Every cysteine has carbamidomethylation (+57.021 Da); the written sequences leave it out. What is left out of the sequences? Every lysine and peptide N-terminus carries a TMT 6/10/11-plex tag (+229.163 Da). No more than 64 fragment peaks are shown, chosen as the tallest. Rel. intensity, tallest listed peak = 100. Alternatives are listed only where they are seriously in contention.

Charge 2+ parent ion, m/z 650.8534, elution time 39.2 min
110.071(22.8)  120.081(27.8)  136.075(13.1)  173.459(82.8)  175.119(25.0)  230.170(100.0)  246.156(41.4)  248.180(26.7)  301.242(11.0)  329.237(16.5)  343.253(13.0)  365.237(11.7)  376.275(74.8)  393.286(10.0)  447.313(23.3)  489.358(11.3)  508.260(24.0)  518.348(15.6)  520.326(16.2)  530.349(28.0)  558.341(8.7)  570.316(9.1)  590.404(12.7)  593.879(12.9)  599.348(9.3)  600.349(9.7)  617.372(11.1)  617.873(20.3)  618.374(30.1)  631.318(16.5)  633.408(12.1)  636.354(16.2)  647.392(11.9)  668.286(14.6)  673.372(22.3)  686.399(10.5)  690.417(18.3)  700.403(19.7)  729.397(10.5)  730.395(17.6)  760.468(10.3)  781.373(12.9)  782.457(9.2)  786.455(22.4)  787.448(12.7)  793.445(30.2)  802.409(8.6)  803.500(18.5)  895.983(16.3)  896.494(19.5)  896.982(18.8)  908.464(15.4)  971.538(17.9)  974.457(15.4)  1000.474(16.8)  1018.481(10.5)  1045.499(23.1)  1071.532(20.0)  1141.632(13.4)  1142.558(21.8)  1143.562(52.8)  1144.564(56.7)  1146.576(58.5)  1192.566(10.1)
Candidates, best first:
1. YDCLGSK [0.99]
Modified residues: only the fixed ones | Elemental formula: C51[13C]8H95N11[15N]2O17S | Calculated mass: 1299.6899 Da | Error: +1.8 ppm
Fragment assignments:
110.071(22.8) [n/a]  120.081(27.8) [n/a]  136.075(13.1) [immonium Y]  173.459(82.8) [n/a]  175.119(25.0) [n/a]  230.170(100.0) [tag ion]  246.156(41.4) [n/a]  248.180(26.7) [n/a]  301.242(11.0) [n/a]  329.237(16.5) [n/a]  343.253(13.0) [n/a]  365.237(11.7) [a1]  376.275(74.8) [y1]  393.286(10.0) [n/a]  447.313(23.3) [n/a]  489.358(11.3) [n/a]  508.260(24.0) [b2]  518.348(15.6) [n/a]  520.326(16.2) [y3]  530.349(28.0) [n/a]  558.341(8.7) [n/a]  570.316(9.1) [n/a]  590.404(12.7) [n/a]  593.879(12.9) [n/a]  599.348(9.3) [n/a]  600.349(9.7) [n/a]  617.372(11.1) [n/a]  617.873(20.3) [n/a]  618.374(30.1) [n/a]  631.318(16.5) [n/a]  633.408(12.1) [y4]  636.354(16.2) [n/a]  647.392(11.9) [n/a]  668.286(14.6) [b3]  673.372(22.3) [n/a]  686.399(10.5) [n/a]  690.417(18.3) [n/a]  700.403(19.7) [n/a]  729.397(10.5) [n/a]  730.395(17.6) [n/a]  760.468(10.3) [n/a]  781.373(12.9) [b4]  782.457(9.2) [n/a]  786.455(22.4) [n/a]  787.448(12.7) [n/a]  793.445(30.2) [y5]  802.409(8.6) [n/a]  803.500(18.5) [n/a]  895.983(16.3) [n/a]  896.494(19.5) [n/a]  896.982(18.8) [n/a]  908.464(15.4) [y6]  971.538(17.9) [n/a]  974.457(15.4) [n/a]  1000.474(16.8) [n/a]  1018.481(10.5) [n/a]  1045.499(23.1) [n/a]  1071.532(20.0) [n/a]  1141.632(13.4) [n/a]  1142.558(21.8) [n/a]  1143.562(52.8) [n/a]  1144.564(56.7) [n/a]  1146.576(58.5) [n/a]  1192.566(10.1) [n/a]

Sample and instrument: Sample origin: Homo sapiens. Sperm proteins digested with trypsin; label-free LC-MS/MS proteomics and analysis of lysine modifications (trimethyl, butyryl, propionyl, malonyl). Conditions of this sample: material: sperm from semen; clinical group: normal. Digestion protease: trypsin. The measurements used Orbitrap Fusion as the mass spectrometer and HCD for fragmentation.